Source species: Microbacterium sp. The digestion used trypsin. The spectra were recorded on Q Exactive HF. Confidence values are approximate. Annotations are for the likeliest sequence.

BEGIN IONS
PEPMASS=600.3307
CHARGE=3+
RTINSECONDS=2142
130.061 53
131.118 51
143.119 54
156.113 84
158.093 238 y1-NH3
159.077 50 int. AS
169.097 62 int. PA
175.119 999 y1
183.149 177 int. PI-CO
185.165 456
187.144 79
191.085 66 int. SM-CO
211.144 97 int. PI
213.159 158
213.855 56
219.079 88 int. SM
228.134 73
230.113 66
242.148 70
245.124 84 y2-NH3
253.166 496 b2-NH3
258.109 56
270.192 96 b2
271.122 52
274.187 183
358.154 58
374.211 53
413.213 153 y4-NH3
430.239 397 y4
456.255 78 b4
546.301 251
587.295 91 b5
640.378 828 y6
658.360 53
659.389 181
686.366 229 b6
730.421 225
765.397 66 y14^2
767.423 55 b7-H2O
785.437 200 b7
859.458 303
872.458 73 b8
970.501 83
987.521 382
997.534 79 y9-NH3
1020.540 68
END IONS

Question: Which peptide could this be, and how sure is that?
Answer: LRGEMVVSMRPIPASR [confident, 99%]